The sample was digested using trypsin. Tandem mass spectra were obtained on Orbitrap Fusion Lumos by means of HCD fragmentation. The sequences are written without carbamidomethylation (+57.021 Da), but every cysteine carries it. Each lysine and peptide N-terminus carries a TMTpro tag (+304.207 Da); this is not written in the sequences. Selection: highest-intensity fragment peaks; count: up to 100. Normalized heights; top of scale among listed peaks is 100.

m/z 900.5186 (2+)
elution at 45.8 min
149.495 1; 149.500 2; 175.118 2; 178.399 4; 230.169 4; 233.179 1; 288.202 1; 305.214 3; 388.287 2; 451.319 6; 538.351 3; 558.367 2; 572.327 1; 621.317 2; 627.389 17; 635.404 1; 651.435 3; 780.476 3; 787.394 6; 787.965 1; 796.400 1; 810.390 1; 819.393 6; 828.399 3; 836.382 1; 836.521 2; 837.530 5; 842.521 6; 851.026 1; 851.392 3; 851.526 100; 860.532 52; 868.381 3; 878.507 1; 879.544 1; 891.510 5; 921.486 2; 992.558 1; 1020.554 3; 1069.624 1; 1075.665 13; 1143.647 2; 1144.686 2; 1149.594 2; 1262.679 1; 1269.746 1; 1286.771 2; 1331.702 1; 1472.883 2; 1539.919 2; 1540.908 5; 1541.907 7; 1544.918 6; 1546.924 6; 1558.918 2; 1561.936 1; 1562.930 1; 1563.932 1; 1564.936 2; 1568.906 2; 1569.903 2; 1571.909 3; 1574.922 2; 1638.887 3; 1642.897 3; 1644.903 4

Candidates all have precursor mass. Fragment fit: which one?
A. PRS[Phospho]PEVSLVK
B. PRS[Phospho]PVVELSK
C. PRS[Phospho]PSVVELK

Answer: B
Matched fragment ions of the b and y series: 3 for A, 11 for B and 3 for C.

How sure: confident
Peak labels: y_1 451.319, y_2 538.351, y_3 651.435, y_4 780.476, y_5 879.544, y_7 1075.665, b_2 558.367, b_5 921.486, b_6 1020.554, b_7 1149.594, b_8 1262.679, y_8-H3PO4 1144.686, b_3-H3PO4 627.389, b_9-H2O 1331.702, a_6 992.558, precursor-H3PO4²⁺ 851.526, precursor-H2O²⁺ 891.510, intact tag 305.214